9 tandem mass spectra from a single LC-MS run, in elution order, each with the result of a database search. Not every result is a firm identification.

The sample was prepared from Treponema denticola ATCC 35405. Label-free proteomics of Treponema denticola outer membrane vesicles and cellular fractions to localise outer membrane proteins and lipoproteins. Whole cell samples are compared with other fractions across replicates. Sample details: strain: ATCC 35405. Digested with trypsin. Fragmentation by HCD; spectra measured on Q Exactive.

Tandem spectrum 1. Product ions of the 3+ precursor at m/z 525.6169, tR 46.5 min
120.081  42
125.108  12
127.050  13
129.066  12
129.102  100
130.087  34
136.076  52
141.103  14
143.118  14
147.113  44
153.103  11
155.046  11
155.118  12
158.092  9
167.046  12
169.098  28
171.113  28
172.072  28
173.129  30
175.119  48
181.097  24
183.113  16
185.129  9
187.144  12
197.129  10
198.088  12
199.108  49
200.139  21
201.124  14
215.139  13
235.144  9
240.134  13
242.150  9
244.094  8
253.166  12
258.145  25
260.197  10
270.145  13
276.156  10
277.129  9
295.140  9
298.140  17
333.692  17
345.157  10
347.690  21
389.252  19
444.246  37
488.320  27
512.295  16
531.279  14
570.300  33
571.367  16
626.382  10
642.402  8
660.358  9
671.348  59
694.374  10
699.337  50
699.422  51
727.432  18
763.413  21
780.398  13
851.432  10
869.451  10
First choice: LREGNEIGAM(+15.99)VTLR, probability 0.99
Mods: oxidation on M10
Formula: C65H115N21O22S
Neutral mass: 1573.829 Da
Interpreted peaks:
| m/z | ion |
|---|---|
| 175.119 | y1 |
| 389.252 | y3 |
| 488.320 | y4 |
| 763.413 | y7 |
| 570.300 | b5 |
| 699.337 | b6 |
| 869.451 | b8 |
| 158.092 | y1-NH3 |
| 253.166 | b2-NH3 |
| 851.432 | b8-H2O |
| 671.348 | a6 |

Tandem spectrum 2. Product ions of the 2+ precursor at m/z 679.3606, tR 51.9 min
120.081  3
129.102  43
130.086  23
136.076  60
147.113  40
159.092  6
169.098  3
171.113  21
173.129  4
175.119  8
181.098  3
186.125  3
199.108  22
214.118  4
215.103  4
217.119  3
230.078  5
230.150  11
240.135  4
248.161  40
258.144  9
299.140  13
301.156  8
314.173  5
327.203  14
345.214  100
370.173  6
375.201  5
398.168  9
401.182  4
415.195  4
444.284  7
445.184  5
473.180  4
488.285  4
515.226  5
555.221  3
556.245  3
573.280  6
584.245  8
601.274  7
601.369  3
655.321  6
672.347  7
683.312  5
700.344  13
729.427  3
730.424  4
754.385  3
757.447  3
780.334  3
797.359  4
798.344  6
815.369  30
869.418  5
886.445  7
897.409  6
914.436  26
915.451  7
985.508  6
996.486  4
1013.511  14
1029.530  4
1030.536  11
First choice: KGDNWVDVVPTK, probability 0.99
Mods: none
Formula: C61H96N16O19
Neutral mass: 1356.707 Da
Interpreted peaks:
| m/z | ion |
|---|---|
| 147.113 | y1 |
| 248.161 | y2 |
| 345.214 | y3 |
| 444.284 | y4 |
| 757.447 | y7 |
| 186.125 | b2 |
| 301.156 | b3 |
| 415.195 | b4 |
| 601.274 | b5 |
| 700.344 | b6 |
| 815.369 | b7 |
| 914.436 | b8 |
| 1013.511 | b9 |
| 129.102 | y1-H2O |
| 130.086 | y1-NH3 |
| 230.150 | y2-H2O |
| 327.203 | y3-H2O |
| 169.098 | b2-NH3 |
| 398.168 | b4-NH3 |
| 584.245 | b5-NH3 |
| 683.312 | b6-NH3 |
| 797.359 | b7-H2O |
| 798.344 | b7-NH3 |
| 897.409 | b8-NH3 |
| 996.486 | b9-NH3 |
| 573.280 | a5 |
| 672.347 | a6 |
| 886.445 | a8 |
| 985.508 | a9 |
| 171.113 | internal PT-CO |
| 181.098 | internal PT-H2O |
| 199.108 | internal PT |
| 215.103 | internal VD |
| 230.078 | internal DN |
| 314.173 | internal VDV |
| 401.182 | internal WVD |
| 473.180 | internal GDNW |
| 515.226 | internal DNWV |
| 159.092 | imm W |
Probably mixed in: YYDNAQLLAER (2+, m/z 678.33): y1 175.119, y3 375.201, y4 488.285, y5 601.369, y6 729.427, y9 1029.530

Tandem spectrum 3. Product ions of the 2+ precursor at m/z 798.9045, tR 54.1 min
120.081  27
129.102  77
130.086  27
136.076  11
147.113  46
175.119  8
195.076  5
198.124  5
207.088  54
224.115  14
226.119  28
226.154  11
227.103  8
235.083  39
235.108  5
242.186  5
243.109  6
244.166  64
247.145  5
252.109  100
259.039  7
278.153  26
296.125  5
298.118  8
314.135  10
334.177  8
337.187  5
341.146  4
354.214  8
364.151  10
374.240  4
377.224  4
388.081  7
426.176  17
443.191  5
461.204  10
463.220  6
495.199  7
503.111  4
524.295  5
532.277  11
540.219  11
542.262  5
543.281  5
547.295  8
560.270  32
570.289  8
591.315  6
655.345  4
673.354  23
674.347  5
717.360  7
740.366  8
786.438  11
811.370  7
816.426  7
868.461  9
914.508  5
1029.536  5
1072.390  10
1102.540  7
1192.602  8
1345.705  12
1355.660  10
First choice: HNPESFVILSNDPK, probability 0.90
Mods: none
Formula: C71H109N19O23
Neutral mass: 1595.794 Da
Interpreted peaks:
| m/z | ion |
|---|---|
| 147.113 | y1 |
| 244.166 | y2 |
| 560.270 | y5 |
| 673.354 | y6 |
| 786.438 | y7 |
| 1345.705 | y12 |
| 252.109 | b2 |
| 811.370 | b7 |
| 129.102 | y1-H2O |
| 130.086 | y1-NH3 |
| 226.154 | y2-H2O |
| 542.262 | y5-H2O |
| 655.345 | y6-H2O |
| 235.083 | b2-NH3 |
| 224.115 | a2 |
| 227.103 | internal PE |
| 235.108 | internal SF |
| 247.145 | internal FV |
| 296.125 | internal PES-H2O |
| 314.135 | internal PES |
| 334.177 | internal SFV |
| 341.146 | internal NPE |
| 364.151 | internal ESF |
| 461.204 | internal PESF |
| 463.220 | internal ESFV |
| 120.081 | imm F |

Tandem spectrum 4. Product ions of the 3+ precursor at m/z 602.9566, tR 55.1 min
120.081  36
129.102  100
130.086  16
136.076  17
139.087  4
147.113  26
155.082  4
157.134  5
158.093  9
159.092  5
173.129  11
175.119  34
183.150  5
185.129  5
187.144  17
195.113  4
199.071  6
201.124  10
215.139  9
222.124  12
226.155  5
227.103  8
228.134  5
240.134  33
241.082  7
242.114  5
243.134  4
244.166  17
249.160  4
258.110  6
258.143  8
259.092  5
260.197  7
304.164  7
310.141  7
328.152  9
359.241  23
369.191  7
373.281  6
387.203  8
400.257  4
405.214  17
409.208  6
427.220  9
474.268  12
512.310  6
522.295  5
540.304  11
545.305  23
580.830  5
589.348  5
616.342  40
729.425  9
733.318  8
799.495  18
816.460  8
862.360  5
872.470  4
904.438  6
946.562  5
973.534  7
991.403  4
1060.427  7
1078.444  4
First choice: KQMSEEEESLAADLAR, probability 0.99
Mods: none
Formula: C73H123N21O30S
Neutral mass: 1805.848 Da
Interpreted peaks:
| m/z | ion |
|---|---|
| 175.119 | y1 |
| 359.241 | y3 |
| 474.268 | y4 |
| 545.305 | y5 |
| 616.342 | y6 |
| 729.425 | y7 |
| 816.460 | y8 |
| 733.318 | b6 |
| 862.360 | b7 |
| 991.403 | b8 |
| 1078.444 | b9 |
| 158.093 | y1-NH3 |
| 240.134 | b2-NH3 |
| 120.081 | b2-H2O^2+ |
| 1060.427 | b9-H2O |
| 258.110 | internal AAD |

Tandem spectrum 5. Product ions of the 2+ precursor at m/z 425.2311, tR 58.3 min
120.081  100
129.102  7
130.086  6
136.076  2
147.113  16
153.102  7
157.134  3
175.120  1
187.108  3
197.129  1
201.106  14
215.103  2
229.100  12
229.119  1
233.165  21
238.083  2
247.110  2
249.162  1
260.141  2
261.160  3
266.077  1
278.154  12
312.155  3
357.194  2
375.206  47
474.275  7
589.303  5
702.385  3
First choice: FLDVPMK, probability 0.99
Mods: none
Formula: C40H64N8O10S
Neutral mass: 848.448 Da
Interpreted peaks:
| m/z | ion |
|---|---|
| 147.113 | y1 |
| 278.154 | y2 |
| 375.206 | y3 |
| 474.275 | y4 |
| 589.303 | y5 |
| 702.385 | y6 |
| 261.160 | b2 |
| 129.102 | y1-H2O |
| 130.086 | y1-NH3 |
| 260.141 | y2-H2O |
| 357.194 | y3-H2O |
| 233.165 | a2 |
| 187.108 | internal DV-CO |
| 197.129 | internal VP |
| 201.106 | internal PM-CO |
| 215.103 | internal DV |
| 229.100 | internal PM |
| 229.119 | internal LD |
| 312.155 | internal DVP |
| 120.081 | imm F |

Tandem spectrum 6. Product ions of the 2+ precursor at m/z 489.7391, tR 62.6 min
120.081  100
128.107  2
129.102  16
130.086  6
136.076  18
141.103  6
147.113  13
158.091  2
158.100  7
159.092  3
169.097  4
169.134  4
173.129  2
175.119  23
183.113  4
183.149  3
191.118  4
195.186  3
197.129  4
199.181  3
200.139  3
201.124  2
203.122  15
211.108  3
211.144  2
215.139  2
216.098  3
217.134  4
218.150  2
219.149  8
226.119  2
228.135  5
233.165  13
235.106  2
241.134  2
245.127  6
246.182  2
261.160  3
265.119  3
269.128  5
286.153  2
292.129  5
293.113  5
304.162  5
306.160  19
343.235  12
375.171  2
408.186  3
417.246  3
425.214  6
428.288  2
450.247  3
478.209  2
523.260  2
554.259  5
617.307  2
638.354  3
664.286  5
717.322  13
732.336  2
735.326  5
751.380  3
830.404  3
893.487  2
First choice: FLYEYSR at M+1, probability 0.75
Neutral mass: 977.464 Da (M+1 peak)
Interpreted peaks:
| m/z | ion |
|---|---|
| 175.119 | y1 |
| 425.214 | y3 |
| 554.259 | y4 |
| 717.322 | y5 |
| 830.404 | y6 |
| 261.160 | b2 |
| 158.091 | y1-NH3 |
| 245.127 | y2-NH3 |
| 408.186 | y3-NH3 |
| 233.165 | a2 |
| 265.119 | internal YE-CO |
| 293.113 | internal YE |
| 120.081 | imm F |
| 136.076 | imm Y |

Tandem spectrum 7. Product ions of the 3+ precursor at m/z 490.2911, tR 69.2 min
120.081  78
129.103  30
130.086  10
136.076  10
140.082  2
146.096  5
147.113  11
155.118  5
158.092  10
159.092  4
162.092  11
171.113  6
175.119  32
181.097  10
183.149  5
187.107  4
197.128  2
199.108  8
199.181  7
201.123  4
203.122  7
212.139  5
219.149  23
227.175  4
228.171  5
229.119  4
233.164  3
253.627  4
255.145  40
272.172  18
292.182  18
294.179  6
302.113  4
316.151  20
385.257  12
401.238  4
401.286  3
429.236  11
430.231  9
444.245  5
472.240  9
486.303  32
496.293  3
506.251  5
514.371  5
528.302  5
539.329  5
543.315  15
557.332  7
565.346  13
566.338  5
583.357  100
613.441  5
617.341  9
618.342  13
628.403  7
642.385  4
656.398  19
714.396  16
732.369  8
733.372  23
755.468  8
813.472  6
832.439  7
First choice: VKSDLIVMPTLPR, probability 0.99
Mods: none
Formula: C66H117N17O18S
Neutral mass: 1467.851 Da
Interpreted peaks:
| m/z | ion |
|---|---|
| 175.119 | y1 |
| 272.172 | y2 |
| 385.257 | y3 |
| 486.303 | y4 |
| 583.357 | y5 |
| 292.182 | y5^2+ |
| 714.396 | y6 |
| 813.472 | y7 |
| 228.171 | b2 |
| 430.231 | b4 |
| 543.315 | b5 |
| 656.398 | b6 |
| 755.468 | b7 |
| 158.092 | y1-NH3 |
| 255.145 | y2-NH3 |
| 565.346 | y5-H2O |
| 628.403 | a6 |
| 171.113 | internal PT-CO |
| 181.097 | internal PT-H2O |
| 199.108 | internal PT |
| 199.181 | internal LI-CO |
| 201.123 | internal DL-CO |
| 227.175 | internal LI |
| 229.119 | internal DL |
| 316.151 | internal SDL |
| 429.236 | internal SDLI |
| 444.245 | internal KSDL |

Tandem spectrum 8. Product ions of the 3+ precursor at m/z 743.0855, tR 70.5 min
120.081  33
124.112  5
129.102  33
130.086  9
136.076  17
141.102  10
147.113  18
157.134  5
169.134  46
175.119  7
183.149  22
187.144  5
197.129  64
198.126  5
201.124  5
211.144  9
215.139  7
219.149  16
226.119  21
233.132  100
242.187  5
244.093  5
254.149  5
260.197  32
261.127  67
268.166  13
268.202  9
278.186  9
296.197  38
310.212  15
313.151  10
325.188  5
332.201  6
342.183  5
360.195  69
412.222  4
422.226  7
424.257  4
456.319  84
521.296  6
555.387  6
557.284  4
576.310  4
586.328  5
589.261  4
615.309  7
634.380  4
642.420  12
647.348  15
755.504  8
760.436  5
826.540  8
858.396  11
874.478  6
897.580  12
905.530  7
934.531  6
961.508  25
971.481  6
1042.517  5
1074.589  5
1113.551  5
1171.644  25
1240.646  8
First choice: M(+15.99)IVPQSSSKNEIAALSVPVIK, probability 0.99
Mods: oxidation on M1
Formula: C98H171N25O31S
Neutral mass: 2226.235 Da
Interpreted peaks:
| m/z | ion |
|---|---|
| 147.113 | y1 |
| 260.197 | y2 |
| 456.319 | y4 |
| 555.387 | y5 |
| 642.420 | y6 |
| 755.504 | y7 |
| 826.540 | y8 |
| 897.580 | y9 |
| 934.531 | y18^2+ |
| 261.127 | b2 |
| 360.195 | b3 |
| 129.102 | y1-H2O |
| 130.086 | y1-NH3 |
| 242.187 | y2-H2O |
| 197.129 | b2-CH4SO |
| 296.197 | b3-CH4SO |
| 342.183 | b3-H2O |
| 233.132 | a2 |
| 332.201 | a3 |
| 198.126 | internal PQ-CO |
| 201.124 | internal LS |
| 226.119 | internal PQ |
| 244.093 | internal NE |
| 310.212 | internal IVP |
| 313.151 | internal PQS |
| 325.188 | internal VPQ |
| 412.222 | internal VPQS |
| 615.309 | internal PQSSSK |

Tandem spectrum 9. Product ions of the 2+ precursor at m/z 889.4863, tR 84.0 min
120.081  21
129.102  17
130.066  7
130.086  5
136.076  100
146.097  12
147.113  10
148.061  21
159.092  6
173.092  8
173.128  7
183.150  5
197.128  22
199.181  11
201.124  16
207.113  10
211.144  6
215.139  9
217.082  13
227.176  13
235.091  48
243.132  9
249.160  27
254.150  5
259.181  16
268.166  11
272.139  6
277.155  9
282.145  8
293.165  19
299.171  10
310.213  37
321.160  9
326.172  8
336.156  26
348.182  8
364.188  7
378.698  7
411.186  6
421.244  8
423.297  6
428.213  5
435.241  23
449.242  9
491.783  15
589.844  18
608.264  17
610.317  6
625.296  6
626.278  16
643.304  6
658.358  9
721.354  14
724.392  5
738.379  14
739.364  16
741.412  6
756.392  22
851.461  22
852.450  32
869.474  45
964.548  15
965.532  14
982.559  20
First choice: QGLENTLLLLTAYISE, probability 0.99
Mods: none
Formula: C80H132N18O27
Neutral mass: 1776.958 Da
Interpreted peaks:
| m/z | ion |
|---|---|
| 148.061 | y1 |
| 235.091 | y2 |
| 348.182 | y3 |
| 299.171 | b3 |
| 428.213 | b4 |
| 643.304 | b6 |
| 756.392 | b7 |
| 869.474 | b8 |
| 982.559 | b9 |
| 217.082 | y2-H2O |
| 282.145 | b3-NH3 |
| 411.186 | b4-NH3 |
| 625.296 | b6-H2O |
| 626.278 | b6-NH3 |
| 738.379 | b7-H2O |
| 739.364 | b7-NH3 |
| 851.461 | b8-H2O |
| 852.450 | b8-NH3 |
| 964.548 | b9-H2O |
| 965.532 | b9-NH3 |
| 173.092 | internal TA |
| 173.128 | internal IS-CO |
| 197.128 | internal TL-H2O |
| 199.181 | internal LL-CO |
| 201.124 | internal IS |
| 215.139 | internal TL |
| 227.176 | internal LL |
| 243.132 | internal LE |
| 249.160 | internal YI-CO |
| 277.155 | internal YI |
| 336.156 | internal TAY |
| 364.188 | internal YIS |
| 449.242 | internal LTAY |
| 136.076 | imm Y |